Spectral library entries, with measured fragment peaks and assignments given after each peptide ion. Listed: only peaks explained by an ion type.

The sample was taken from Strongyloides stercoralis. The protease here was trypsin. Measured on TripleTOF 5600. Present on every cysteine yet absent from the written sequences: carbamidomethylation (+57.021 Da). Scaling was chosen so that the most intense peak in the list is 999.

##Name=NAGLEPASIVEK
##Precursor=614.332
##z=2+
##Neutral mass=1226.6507
# MZ,intensity,annotation
129.103,36,y1-H2O
158.092,94,a2
186.088,213,b2
226.083,45,b3-NH3
242.150,28,internal AGL
243.112,294,b3
256.131,62,internal PAS
276.162,37,y2
300.156,28,internal GLE
328.200,74,a4
356.197,86,b4
369.218,42,internal PASI
375.232,79,y3
457.246,28,a5
468.201,42,b5-NH3
485.245,119,b5
488.309,57,y4
575.334,57,y5
646.374,36,y6
743.437,999,y7
854.466,130,y8-H2O
872.469,360,y8
985.569,107,y9
1042.589,755,y10
Certainty: 99%

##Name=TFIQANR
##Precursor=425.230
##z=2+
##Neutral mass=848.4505
# MZ,intensity,annotation
101.070,16,imm(Q)
120.080,99,imm(F)
158.093,15,y1-NH3
175.119,47,y1
221.129,565,a2
242.151,22,internal IQ
249.123,301,b2
261.160,13,internal FI
272.130,17,y2-NH3
289.166,27,y2
301.174,43,y5²⁺
343.178,14,y3-NH3
360.202,172,y3
362.206,38,b3
470.250,39,y4-H2O
471.226,51,y4-NH3
488.257,531,y4
584.305,12,y5-NH3
601.344,999,y5
748.402,55,y6
Certainty: 99%

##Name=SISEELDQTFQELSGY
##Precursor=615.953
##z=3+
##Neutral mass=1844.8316
# MZ,intensity,annotation
120.081,346,imm(F)
173.130,697,a2
182.083,803,y1
217.078,175,internal SE
230.112,137,internal QT
239.100,999,y2
258.106,241,internal QE
288.151,137,b3
326.137,433,y3
399.187,142,b4-H2O
568.252,137,y5
641.311,144,b6-H2O
659.317,190,b6
679.295,129,y6-NH3
696.328,409,y6
756.353,164,b7-H2O
774.333,146,b7
884.389,172,b8-H2O
902.401,206,b8
985.439,394,b9-H2O
1003.449,173,b9
1278.596,146,b11
1407.642,243,b12
Certainty: 99%

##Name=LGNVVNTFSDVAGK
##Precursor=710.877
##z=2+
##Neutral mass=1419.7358
# MZ,intensity,annotation
171.113,86,b2
275.173,214,y3
285.155,449,b3
353.184,99,y7-H2O²⁺
356.230,425,y4-H2O
370.208,61,internal GNVV
374.243,94,y4
384.221,259,b4
466.261,70,b5-NH3
483.301,190,b5
576.299,131,y6
580.308,73,b6-NH3
597.346,49,b6
654.328,53,y13²⁺
698.382,64,b7
723.379,235,y7
806.406,53,y8-H2O
824.427,351,y8
921.418,81,y9-NH3
938.453,999,y9
1019.513,183,y10-H2O
1037.538,687,y10
1047.528,93,b10
1136.604,103,y11
1307.664,114,y13
Certainty: 99%